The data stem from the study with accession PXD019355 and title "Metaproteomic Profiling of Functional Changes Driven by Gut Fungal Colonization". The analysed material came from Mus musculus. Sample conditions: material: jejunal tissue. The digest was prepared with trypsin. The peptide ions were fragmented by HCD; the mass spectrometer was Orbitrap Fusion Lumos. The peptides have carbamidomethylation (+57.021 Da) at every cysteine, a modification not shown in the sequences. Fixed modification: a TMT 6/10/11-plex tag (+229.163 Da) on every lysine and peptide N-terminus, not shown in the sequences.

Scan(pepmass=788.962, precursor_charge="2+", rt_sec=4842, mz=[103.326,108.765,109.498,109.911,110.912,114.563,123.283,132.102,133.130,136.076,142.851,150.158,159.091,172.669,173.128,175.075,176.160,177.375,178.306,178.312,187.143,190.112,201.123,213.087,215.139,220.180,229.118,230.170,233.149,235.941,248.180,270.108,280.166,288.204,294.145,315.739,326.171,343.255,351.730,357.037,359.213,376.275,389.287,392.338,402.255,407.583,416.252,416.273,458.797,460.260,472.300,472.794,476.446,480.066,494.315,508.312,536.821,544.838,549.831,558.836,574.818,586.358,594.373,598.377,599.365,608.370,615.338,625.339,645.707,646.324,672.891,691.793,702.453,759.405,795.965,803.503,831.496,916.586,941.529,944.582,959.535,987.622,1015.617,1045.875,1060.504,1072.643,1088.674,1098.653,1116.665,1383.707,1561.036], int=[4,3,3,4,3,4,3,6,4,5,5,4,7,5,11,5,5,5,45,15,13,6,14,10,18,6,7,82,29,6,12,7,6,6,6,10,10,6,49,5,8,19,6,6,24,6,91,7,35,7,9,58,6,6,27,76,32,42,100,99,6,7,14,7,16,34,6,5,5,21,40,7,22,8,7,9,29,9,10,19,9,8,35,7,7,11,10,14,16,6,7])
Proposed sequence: KDEIATVETI
Certainty: 0.99
Close rivals: none in contention
Modified residues: only the fixed ones
Formula: C64[13C]8H123N13[15N]2O23
Calculated mass: 1575.9125 Da
Explained intensity: 44%
Protein's organism: Mus musculus
Observed mass: 1575.909 Da
Labelled peaks:
mz,ion
132.10,y1
233.15,y2
702.45,b2
831.50,b3
944.58,b4
1015.62,b5
508.31,b5 2+
1116.67,b6
558.84,b6 2+
608.37,b7 2+
672.89,b8 2+
215.14,y2-H2O
615.34,y6-H2O
1098.65,b6-H2O
549.83,b6-H2O 2+
599.37,b7-H2O 2+
803.50,a3
916.59,a4
987.62,a5
1088.67,a6
230.17,intact tag